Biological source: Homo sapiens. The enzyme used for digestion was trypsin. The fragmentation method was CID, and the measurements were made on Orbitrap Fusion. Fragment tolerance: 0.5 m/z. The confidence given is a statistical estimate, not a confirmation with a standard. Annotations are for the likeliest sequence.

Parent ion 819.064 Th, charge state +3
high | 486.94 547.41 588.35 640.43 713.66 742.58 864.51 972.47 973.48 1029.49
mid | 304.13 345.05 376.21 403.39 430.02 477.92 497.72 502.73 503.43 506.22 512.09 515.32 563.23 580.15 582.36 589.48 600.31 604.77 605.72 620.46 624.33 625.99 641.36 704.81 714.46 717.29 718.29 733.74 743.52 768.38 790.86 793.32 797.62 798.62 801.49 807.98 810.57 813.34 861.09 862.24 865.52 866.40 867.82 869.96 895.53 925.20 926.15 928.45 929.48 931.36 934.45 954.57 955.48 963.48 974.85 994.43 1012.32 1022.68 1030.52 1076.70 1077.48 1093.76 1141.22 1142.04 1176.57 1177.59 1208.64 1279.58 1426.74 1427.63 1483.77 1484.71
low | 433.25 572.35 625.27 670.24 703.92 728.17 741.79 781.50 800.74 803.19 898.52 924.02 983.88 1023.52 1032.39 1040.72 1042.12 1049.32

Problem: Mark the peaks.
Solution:
m/z 304.13: y2 +ER
m/z 403.39: y3 +V
m/z 588.35: y5 +GQ
m/z 972.47: y9
m/z 486.94: y9^2
m/z 1029.49: y10 +G
m/z 515.32: y10^2
m/z 1176.57: y11 +F
m/z 624.33: y12^2 +A
m/z 974.85: y19^2
m/z 864.51: b5
m/z 1022.68: b7 +SA
m/z 547.41: b8^2 +A
m/z 1208.64: b9 +D
m/z 1279.58: b10 +A
m/z 640.43: b10^2
m/z 1426.74: b11 +F
m/z 713.66: b11^2
m/z 1483.77: b12 +G
m/z 742.58: b12^2
m/z 790.86: b13^2 +P
m/z 869.96: b15^2 +GT
m/z 1076.70: b19^2
m/z 1141.22: b20^2 +E
m/z 801.49: y7-NH3
m/z 810.57: b14-H2O^2
m/z 861.09: b15-H2O^2
m/z 717.29: y6 or y14^2
m/z 934.45: b16^2 or b6-NH3
m/z 813.34: parent-H2O^3
m/z 589.48: y5 13C
m/z 865.52: b5 13C
m/z 973.48: y9 13C
m/z 1023.52: b7 13C
m/z 1030.52: y10 13C
m/z 1177.59: y11 13C
m/z 1427.63: b11 13C
m/z 1484.71: b12 13C

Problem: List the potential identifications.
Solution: [+229.1629]-MFQEVSAADAFGPGTEGQVER, almost certain

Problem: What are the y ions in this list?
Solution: y2, y3, y5, y9, y10, y11, y12 and y19.